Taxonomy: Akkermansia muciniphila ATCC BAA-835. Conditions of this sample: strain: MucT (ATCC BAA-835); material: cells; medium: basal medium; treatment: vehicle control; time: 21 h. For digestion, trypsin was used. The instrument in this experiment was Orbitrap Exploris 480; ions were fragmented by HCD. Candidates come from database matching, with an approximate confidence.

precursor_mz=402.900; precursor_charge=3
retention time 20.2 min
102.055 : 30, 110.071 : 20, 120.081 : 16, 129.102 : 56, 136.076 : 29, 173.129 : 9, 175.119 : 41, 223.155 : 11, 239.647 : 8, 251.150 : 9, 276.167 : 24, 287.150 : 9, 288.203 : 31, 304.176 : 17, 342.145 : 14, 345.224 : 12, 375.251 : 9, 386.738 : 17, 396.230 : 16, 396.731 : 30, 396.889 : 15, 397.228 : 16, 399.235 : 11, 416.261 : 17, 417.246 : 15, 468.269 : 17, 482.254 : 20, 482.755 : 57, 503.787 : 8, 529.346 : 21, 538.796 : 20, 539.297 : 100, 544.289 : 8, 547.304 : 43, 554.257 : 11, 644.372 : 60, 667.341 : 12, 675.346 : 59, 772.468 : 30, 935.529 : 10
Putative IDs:
* ISAYKDLAAVR 99%
Mods: none
Chemical formula: C54H91N15O16
Monoisotopic mass: 1205.6768 Da
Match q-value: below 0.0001
Protein: Transcription-repair-coupling factor (mfd, A0A6N2TLU5)
Position in protein: 977-987
Measured neutral mass: 1205.678 Da
Peak annotations:
136.076  Imm-Y
173.129  a2+
175.119  y1+
345.224  y3+
386.738  y7++
397.228  p-NH3+++
399.235  y4-NH3+
416.261  y4+
468.269  y8++
503.787  y9++
529.346  y5+
538.796  y10-NH3++
547.304  y10++
644.372  y6+
772.468  y7+
935.529  y8+